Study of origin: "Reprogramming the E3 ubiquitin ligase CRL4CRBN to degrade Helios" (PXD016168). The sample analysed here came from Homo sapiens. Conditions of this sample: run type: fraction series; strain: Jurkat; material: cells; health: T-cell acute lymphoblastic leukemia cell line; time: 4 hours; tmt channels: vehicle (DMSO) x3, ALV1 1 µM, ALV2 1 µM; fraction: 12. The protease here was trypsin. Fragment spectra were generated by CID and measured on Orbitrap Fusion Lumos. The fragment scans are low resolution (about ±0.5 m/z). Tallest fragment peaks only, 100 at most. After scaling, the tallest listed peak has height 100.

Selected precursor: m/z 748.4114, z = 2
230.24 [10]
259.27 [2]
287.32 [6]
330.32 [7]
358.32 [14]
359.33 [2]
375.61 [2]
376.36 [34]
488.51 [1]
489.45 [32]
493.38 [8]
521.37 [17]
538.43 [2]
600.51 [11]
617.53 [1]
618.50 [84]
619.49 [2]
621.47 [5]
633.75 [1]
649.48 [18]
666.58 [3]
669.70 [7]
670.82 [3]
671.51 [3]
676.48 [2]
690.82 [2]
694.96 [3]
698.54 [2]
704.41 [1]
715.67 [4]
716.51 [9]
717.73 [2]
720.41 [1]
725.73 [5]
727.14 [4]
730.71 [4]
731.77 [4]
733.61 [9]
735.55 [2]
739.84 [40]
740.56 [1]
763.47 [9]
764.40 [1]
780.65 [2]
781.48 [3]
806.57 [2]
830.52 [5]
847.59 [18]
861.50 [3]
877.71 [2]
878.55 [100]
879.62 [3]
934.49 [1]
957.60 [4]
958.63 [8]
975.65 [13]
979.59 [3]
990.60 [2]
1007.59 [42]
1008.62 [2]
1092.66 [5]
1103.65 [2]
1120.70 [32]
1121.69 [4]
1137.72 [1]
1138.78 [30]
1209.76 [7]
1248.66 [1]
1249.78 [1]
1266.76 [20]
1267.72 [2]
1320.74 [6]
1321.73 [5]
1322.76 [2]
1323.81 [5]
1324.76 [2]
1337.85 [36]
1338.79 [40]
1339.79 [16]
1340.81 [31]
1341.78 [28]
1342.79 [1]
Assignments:
y1	376.36
y2	489.45
y3	618.50
y4	733.61
y5	847.59
y6	975.65
y7	1138.78
y8	1209.76
b1	287.32
b2	358.32
b3	521.37
b4	649.48
b5	763.47
b6	878.55
b7	1007.59
b8	1120.70
y3-H2O	600.51
y4-H2O	715.67
y4-NH3	716.51
y5-NH3	830.52
y6-H2O	957.60
y6-NH3	958.63
b6-NH3	861.50
a2	330.32
a3	493.38
a4	621.47
a7	979.59
a8	1092.66
precursor-H2O(2+)	739.84
y3+i	619.49
b5+i	764.40
b6+i	879.62
b7+i	1008.62
ID: [TMT6plex]-GAYQNN[Deamidated]EIK[TMT6plex] 99%
Precursor mass error: -0.1 ppm; Matched intensity: 67%; Cleavages seen: 8 of 8; From protein: Apolipoprotein B-100 (APOB, P04114); Position in protein: 1829-1837; Neutral mass: 1494.808 Da